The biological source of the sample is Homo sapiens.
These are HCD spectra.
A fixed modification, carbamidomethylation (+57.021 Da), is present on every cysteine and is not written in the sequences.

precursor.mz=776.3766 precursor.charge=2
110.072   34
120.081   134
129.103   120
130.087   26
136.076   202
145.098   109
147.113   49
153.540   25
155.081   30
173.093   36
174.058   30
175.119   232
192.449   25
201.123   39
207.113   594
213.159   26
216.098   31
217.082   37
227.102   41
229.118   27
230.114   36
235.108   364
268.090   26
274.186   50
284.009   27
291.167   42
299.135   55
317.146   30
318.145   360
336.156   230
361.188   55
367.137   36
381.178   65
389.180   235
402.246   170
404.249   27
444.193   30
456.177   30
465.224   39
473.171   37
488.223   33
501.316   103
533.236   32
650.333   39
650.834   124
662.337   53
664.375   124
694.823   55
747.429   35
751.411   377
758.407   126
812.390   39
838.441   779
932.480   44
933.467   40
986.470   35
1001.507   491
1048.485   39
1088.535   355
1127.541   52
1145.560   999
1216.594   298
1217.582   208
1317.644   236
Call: SFTAGSYSSYVQVR
Probability correct: 99%
Alternative assignments: n/a
PTMs: none | Monoisotopic mass: 1550.7365 Da | Backbone bonds with an ion: 12 of 13 | Organism: Homo sapiens | Measured neutral mass: 1550.739 Da
Ion assignments:
ion	m/z
y1	175.12
y2	274.19
y3	402.25
y4	501.32
y5	664.38
y6	751.41
y7	838.44
y8	1001.51
y9	1088.54
y10	1145.56
y11	1216.59
y12	1317.64
b2	235.11
b3	336.16
y10-H2O	1127.54
b3-H2O	318.15
b4-H2O	389.18
b6-H2O	533.24
a2	207.11
TA-CO internal	145.10
TA-H2O internal	155.08
TA internal	173.09
AGS internal	216.10
TAG internal	230.11
TAGS internal	317.15
immonium F	120.08
immonium Y	136.08